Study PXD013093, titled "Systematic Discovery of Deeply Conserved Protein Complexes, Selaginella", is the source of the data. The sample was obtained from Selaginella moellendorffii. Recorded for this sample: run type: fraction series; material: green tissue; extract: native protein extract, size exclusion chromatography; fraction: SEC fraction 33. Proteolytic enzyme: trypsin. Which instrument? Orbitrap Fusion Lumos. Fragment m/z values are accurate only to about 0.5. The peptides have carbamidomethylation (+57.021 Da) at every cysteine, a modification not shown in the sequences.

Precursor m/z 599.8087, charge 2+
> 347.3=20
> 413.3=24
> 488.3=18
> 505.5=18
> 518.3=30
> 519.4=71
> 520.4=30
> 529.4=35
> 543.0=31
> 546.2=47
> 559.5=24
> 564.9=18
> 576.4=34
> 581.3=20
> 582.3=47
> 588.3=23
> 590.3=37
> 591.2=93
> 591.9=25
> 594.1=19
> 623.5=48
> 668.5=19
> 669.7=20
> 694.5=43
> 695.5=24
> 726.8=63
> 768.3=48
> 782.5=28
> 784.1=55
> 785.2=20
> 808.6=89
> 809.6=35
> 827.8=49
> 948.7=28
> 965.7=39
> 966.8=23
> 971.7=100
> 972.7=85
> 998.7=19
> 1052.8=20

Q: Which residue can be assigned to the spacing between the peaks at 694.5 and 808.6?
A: Observed difference: 114.1. Matching residue: asparagine (N). Residue mass: 114.0.

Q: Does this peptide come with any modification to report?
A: Nope.

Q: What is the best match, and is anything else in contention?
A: GGIYNAEFLSK
Match confidence: 99%
Alternatives: none

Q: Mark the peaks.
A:
  971.7 y8
  591.2 p-H2O^2+
  808.6 y7
  623.5 y5
  694.5 y6
  965.7 b9
  809.6 y7 M+1
  576.4 b6
  543.0 y9^2+
  695.5 y6 M+1
  966.8 b9 M+1
  347.3 y3
  1052.8 b10
  505.5 b5
  488.3 b5-NH3

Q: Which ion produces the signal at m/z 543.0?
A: m/z 543.0: y9^2+, the last 9 residues (IYNAEFLSK), charge 2+.

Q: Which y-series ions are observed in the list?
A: y3, y5, y6, y7, y8 and y9.

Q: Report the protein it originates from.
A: NADP-dependent oxidoreductase domain-containing protein (SELMODRAFT_168066, D8R5J5), residues 269 to 279; the same sequence is also encoded elsewhere (other genes: 1).

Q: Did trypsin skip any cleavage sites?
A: None present.